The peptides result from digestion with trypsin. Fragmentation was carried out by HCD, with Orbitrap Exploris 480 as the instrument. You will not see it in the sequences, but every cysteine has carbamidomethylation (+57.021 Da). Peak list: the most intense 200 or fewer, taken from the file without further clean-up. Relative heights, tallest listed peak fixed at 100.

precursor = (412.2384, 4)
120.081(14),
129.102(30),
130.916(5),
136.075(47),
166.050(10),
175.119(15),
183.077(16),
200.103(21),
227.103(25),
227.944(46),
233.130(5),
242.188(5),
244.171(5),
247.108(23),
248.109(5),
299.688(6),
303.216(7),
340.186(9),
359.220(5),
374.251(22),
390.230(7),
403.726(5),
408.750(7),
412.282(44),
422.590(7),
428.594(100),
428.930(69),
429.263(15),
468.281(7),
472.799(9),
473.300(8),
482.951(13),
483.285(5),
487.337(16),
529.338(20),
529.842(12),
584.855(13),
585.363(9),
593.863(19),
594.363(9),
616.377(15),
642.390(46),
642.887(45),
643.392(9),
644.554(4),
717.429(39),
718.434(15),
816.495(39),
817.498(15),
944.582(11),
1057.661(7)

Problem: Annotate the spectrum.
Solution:
y1	175.119
y2	303.216
y3	374.251
y4	487.337
y4++	244.171
y5	616.377
y6	717.429
y6++	359.220
y7	816.495
y7++	408.750
y8	944.582
y8++	472.799
y9	1057.661
y9++	529.338
y10++	593.863
y11++	642.390
y11+++	428.594
y12+++	482.951
b2	200.103
y5-H2O++	299.688
y10-H2O++	584.855
b2-NH3	183.077
int(PE)	227.103
int(LK)	242.188
int(PEL)	340.186
int(PELK)	468.281
Y immonium	136.075
y11+++ M+1	428.930
y11+++ M+2	429.263
y8++ M+1	473.300
y12+++ M+1	483.285
y9++ M+1	529.842
y10++ M+1	594.363
y11++ M+1	642.887
y11++ M+2	643.392
y6 M+1	718.434
y7 M+1	817.498

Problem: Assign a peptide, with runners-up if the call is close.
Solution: AQYPELKVTELAKR
How sure: 99%
Other contenders: nothing close

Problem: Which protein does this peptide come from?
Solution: Transcription factor A, mitochondrial (TFAM, A0A0N8ET49, Heterocephalus glaber), residues 70 to 83; number of other genes with the same peptide: 1.

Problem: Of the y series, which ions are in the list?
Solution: y1, y2, y3, y4, y5, y6, y7, y8, y9, y10, y11 and y12.